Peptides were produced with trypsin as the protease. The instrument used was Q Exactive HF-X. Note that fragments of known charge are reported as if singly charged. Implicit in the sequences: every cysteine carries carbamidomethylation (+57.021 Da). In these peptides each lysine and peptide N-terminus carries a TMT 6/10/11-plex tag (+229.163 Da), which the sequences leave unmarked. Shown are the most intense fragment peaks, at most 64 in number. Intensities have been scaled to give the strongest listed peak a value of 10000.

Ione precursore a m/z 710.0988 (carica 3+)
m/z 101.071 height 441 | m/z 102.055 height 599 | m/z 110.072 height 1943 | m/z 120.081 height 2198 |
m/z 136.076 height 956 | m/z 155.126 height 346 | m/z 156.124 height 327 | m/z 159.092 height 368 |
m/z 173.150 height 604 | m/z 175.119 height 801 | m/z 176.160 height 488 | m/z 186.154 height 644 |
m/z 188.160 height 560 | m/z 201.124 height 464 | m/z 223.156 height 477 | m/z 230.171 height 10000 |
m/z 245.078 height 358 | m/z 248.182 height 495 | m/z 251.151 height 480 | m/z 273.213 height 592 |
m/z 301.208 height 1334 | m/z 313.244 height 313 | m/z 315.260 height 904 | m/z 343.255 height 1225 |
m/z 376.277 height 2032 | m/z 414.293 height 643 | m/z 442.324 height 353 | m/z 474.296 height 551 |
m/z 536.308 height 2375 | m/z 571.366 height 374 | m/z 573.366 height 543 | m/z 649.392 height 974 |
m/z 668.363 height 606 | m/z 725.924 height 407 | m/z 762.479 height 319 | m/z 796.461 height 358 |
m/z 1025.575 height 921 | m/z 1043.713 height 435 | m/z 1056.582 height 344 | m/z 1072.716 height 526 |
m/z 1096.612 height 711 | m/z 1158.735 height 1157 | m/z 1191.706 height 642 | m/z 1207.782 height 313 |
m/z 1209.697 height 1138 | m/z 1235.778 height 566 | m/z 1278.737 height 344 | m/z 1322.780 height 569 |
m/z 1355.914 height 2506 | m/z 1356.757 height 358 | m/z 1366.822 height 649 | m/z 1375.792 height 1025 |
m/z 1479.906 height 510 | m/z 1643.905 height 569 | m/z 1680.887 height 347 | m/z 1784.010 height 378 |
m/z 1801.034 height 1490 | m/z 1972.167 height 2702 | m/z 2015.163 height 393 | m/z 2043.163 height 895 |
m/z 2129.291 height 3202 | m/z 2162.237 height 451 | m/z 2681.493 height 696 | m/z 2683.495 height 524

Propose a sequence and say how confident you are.
1. AITSLKYMLLCK [0.99]

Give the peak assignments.
376.28 (y1), 536.31 (y2), 649.39 (y3), 762.48 (y4), 1056.58 (y6), 301.21 (b1), 414.29 (b2), 1072.72 (b6), 1235.78 (b7), 1366.82 (b8), 1479.91 (b9), 273.21 (a1), 1207.78 (a7), 136.08 (imm(Y)), 230.17 (cleaved tag)

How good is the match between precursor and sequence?
The expected m/z is 710.0996, making the error -1.1 ppm.

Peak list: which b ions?
b1, b2, b6, b7, b8 and b9.

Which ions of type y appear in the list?
y1, y2, y3, y4 and y6.

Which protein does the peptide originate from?
26S proteasome non-ATPase regulatory subunit 11 (PSMD11, O00231), residues 247 to 258.